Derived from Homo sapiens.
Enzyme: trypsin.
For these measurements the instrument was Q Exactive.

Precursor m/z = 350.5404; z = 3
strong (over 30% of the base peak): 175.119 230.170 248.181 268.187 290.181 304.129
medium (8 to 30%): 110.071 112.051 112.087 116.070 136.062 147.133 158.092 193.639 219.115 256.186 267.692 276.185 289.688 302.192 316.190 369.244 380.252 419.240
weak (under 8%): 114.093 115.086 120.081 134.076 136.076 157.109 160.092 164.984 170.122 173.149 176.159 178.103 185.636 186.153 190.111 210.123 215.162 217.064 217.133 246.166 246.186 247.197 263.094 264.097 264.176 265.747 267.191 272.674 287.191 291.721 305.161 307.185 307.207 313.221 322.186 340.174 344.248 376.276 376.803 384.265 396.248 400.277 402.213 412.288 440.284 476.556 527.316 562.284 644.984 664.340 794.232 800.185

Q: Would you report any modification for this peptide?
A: Yes. Modification(s): a TMT 6/10/11-plex tag on the N-terminus.

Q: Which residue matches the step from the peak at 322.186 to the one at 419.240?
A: The residue matching the gap of 97.054 is proline (P), residue mass 97.053.

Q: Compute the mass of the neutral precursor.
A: 1048.599 Da, the result of (m/z minus 1.00728) times 3.

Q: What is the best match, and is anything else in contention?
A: {"[+229.1629]-RASSPFR": "high"}

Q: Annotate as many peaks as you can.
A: {"y1 +R": 175.12, "y2 +F": 322.19, "y3 +P": 419.24, "y3++": 210.12, "y6 +ASS": 664.34, "b1++ +[+229.1629]-R": 193.64, "b3++ +AS": 272.67, "b4++ +S": 316.19, "y1-H2O": 157.11, "y1-NH3": 158.09, "y2-NH3": 305.16, "y3-NH3": 402.21, "b2-NH3": 440.28, "b3-NH3": 527.32, "b4-H2O++": 307.19, "imm R-NH3": 112.09, "imm F": 120.08, "cleaved tag": 230.17}

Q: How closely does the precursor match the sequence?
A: The computed m/z is 350.5400; the error is therefore +1.2 ppm.

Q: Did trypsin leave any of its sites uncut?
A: Cleavage did not occur after R1; the total is 1.

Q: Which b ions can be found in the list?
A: b1, b3 and b4.

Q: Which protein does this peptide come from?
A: Nucleolar and coiled-body phosphoprotein 1 (NOLC1, Q14978), residues 620 to 626.